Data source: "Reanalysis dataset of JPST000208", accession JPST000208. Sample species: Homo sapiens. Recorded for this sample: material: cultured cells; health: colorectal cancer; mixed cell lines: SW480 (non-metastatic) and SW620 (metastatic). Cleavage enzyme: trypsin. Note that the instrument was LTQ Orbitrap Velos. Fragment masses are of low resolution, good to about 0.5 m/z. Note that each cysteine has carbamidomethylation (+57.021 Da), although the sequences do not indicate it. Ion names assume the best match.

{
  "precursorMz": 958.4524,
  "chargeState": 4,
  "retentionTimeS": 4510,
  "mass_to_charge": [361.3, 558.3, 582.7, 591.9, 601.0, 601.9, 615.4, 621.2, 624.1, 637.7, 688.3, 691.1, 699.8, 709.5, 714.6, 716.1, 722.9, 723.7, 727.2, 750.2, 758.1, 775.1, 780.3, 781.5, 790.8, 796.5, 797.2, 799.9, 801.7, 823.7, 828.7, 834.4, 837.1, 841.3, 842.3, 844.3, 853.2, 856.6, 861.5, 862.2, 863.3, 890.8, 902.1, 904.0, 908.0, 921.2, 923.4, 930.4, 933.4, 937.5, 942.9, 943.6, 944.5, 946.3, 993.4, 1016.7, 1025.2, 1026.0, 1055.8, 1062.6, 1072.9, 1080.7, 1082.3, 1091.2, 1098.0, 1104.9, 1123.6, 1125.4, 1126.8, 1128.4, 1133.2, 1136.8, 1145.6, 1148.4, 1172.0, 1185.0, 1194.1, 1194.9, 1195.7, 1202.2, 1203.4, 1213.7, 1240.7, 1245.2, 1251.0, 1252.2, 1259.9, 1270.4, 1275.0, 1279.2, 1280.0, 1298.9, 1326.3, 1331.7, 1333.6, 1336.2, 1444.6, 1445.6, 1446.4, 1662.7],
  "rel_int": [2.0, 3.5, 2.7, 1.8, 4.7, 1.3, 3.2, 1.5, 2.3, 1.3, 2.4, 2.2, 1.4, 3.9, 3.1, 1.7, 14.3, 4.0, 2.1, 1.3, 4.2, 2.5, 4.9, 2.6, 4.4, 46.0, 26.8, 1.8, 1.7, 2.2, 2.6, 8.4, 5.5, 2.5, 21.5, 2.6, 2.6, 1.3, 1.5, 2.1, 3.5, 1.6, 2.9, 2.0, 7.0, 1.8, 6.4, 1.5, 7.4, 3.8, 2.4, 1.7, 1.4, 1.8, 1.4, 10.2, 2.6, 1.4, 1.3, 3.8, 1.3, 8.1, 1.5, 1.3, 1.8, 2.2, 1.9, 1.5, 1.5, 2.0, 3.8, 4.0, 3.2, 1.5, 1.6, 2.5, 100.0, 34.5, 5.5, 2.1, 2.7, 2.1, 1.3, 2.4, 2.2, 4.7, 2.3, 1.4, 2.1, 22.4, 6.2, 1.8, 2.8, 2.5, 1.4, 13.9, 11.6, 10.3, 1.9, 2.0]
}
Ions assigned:
y14^2	837.1
y17^2 +ETE	1016.7
y19^2 +EE	1145.6
y20^3 +P	796.5
y21^3 +L	834.4
y22^2 +G	1279.2
b8	863.3
b13	1331.7
y6-NH3	709.5
b14^2 or y12^2	722.9
y20^2 or b22^2	1194.1
y12 or b14	1444.6
ID: M(ox)GGEDDELKGLLGLPEEETELDNLTEFNTAHNKR
Confidence: 0.90
Lower-ranked matches: none
PTMs: oxidation on M1
Formula: C161H256N44O62S
Backbone bonds with an ion: 7 of 33
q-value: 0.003
Protein: Nuclear inhibitor of protein phosphatase 1 (PPP1R8, Q12972)
Residues: 143-176
Species: Homo sapiens
Residues the ladder does not order: M1-L8, K9-L12, E18-E20, L21-R34